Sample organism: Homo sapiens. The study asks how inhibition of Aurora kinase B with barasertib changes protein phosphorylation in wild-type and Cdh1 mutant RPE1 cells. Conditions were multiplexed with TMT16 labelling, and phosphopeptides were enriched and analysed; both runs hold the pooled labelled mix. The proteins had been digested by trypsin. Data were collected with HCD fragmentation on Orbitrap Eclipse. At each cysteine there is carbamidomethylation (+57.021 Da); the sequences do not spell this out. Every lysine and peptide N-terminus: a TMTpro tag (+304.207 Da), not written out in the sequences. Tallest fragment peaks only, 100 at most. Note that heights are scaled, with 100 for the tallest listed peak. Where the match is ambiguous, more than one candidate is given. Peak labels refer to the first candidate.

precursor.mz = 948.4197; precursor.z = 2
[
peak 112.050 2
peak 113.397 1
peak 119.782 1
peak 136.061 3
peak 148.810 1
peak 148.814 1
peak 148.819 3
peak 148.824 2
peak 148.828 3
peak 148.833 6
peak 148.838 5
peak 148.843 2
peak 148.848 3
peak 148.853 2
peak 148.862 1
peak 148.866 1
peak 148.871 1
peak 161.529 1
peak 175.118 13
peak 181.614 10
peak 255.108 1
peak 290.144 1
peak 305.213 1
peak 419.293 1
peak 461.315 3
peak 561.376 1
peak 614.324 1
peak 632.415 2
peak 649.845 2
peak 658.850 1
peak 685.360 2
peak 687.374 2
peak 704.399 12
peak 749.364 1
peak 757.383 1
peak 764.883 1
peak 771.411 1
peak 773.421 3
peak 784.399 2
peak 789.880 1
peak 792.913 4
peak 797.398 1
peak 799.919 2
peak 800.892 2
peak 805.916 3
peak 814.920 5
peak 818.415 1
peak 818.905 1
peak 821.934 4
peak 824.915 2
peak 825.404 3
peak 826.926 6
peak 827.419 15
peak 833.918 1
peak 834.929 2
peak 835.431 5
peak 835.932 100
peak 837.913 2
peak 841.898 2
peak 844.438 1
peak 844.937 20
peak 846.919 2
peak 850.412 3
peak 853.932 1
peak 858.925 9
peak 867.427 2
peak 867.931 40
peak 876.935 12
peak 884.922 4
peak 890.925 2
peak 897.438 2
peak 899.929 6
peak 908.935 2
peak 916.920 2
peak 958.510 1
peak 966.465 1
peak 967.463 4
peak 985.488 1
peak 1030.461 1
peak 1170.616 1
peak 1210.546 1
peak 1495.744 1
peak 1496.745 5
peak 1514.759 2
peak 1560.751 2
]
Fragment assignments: 175.118: y1 | 290.144: y2 | 305.213: cleaved tag | 461.315: b1 | 561.376: a2 | 614.324: y5-CH4SO | 685.360: y6-CH4SO | 687.374: b3-NH3 | 704.399: b3 | 749.364: y6 | 773.421: b4-H3PO4
Ranking: {"RQDS[Phospho]M[Oxidation]EALQM[Oxidation]DR": "90%"}
Mods: phosphorylation on S4, oxidation on M5 and oxidation on M10; Theoretical neutral mass: 1894.8239 Da; Error: +0.5 ppm; Bond coverage: 5 of 11; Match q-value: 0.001; Species: Homo sapiens; Measured neutral mass: 1894.825 Da; Order not shown by the fragments: Q2-D3, S4-E6, A7-M10